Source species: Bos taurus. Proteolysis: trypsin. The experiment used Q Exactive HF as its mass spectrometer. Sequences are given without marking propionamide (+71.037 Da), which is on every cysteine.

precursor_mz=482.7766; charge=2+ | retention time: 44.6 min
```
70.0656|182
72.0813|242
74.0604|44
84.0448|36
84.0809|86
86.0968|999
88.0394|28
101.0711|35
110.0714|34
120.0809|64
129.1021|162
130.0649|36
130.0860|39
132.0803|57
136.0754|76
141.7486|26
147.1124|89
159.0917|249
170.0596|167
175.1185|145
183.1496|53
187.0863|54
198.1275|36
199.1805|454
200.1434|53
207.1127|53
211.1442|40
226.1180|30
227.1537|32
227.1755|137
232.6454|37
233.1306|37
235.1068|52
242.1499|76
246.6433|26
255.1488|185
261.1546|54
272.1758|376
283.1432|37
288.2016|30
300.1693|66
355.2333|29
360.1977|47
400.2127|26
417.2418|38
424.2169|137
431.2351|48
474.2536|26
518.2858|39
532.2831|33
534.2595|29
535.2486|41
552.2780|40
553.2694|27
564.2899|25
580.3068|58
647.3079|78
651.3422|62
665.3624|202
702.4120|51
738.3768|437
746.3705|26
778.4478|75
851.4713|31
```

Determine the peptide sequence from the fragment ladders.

The precursor, m/z 482.7766 with charge state 2+, has neutral mass 963.539 Da.

Start at 19.018 (water plus a proton) and follow the y series from the C-terminus:
y1 175.1185: +156.1007 = R
y3 417.2418: +242.1233 = a mass that would fit E + L/I, or K + N
y4 580.3068: +163.0650 = Y
y5 651.3422: +71.0354 = A
y6 738.3768: +87.0346 = S
y7 851.4713: +113.0945 = L/I
Whole peptide (MH+) minus the last y ion: 113.07 = L/I

What the steps support is LLSAY<gap 242.1233>R; they leave the rest open. Each L may be isoleucine.

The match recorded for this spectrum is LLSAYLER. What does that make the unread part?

242.1233 = LE (calculated 242.127)
The peptide's calculated mass is 963.539 Da.

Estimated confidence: 99%
Explained peaks: {"Imm-E-H2O": 84.0448, "Imm-L/I": 86.0968, "Imm-Y": 136.0754, "y1": 175.1185, "a2": 199.1805, "b2": 227.1755, "y3-NH3": 400.2127, "y3": 417.2418, "y4": 580.3068, "y5": 651.3422, "y6": 738.3768, "y7": 851.4713}
Probably mixed in: WIIQYNK (2+, m/z 482.76): y1 147.1124, y2 261.1546, b2 300.1693, y3 424.2169, y4 552.2780, y5 665.3624, y6 778.4478